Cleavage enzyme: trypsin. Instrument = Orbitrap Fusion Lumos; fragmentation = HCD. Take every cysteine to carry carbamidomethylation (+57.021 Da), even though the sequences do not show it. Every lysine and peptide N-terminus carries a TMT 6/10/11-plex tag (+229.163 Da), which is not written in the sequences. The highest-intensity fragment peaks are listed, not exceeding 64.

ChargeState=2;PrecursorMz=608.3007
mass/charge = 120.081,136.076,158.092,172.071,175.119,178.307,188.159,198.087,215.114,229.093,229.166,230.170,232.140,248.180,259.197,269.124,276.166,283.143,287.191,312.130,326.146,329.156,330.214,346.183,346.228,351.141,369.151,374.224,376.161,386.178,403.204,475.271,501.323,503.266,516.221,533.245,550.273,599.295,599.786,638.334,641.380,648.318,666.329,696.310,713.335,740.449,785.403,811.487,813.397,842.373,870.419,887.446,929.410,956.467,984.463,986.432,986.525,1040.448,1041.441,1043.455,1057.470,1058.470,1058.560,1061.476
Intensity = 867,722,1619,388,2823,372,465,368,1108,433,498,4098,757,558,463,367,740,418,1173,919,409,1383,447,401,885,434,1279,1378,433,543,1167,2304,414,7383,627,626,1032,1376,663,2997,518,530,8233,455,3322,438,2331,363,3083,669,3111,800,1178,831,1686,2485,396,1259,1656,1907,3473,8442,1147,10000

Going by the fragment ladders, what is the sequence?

The precursor at m/z 608.3007 with charge 2+ has a neutral mass of 1214.587 Da.

y ladder, starting at 19.018 for water plus a proton, read from the C-terminus:
y1 175.119: +156.101 = R
y2 232.140: +57.021 = G
y3 346.183: +114.043 = N
y4 403.204: +57.021 = G
y5 550.273: +147.069 = F
y6 713.335: +163.062 = Y
y7 842.373: +129.038 = E
y8 929.410: +87.037 = S
Remainder from the last y ion to MH+: 286.18 = G with the terminal +229.16

The b ions, taken from the N-terminus, build up from a proton (1.007):
b1 287.191: +286.184 = G with the terminal +229.16
b2 374.224: +87.033 = S
b3 503.266: +129.042 = E
b4 666.329: +163.063 = Y
b5 813.397: +147.068 = F
b6 870.419: +57.022 = G
b7 984.463: +114.044 = N
Beyond the last b ion, up to the whole peptide (MH+, less water): 213.12 = a gap that fits G + R, or N + V (order open)

Match: GSEYFGNGR, calculated mass 1214.588 Da.

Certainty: confident
Peak assignments:
175.119	y_1
232.140	y_2
346.183	y_3
403.204	y_4
550.273	y_5
713.335	y_6
842.373	y_7
929.410	y_8
287.191	b_1
374.224	b_2
503.266	b_3
666.329	b_4
813.397	b_5
870.419	b_6
984.463	b_7
158.092	y_1-NH3
215.114	y_2-NH3
329.156	y_3-NH3
386.178	y_4-NH3
533.245	y_5-NH3
696.310	y_6-NH3
648.318	b_4-H2O
259.197	a_1
346.228	a_2
475.271	a_3
638.334	a_4
785.403	a_5
956.467	a_7
599.295	precursor-H2O²⁺
599.786	precursor-NH3²⁺
172.071	GN internal
229.093	GNG internal
376.161	FGNG internal
120.081	immonium F
136.076	immonium Y
230.170	cleaved tag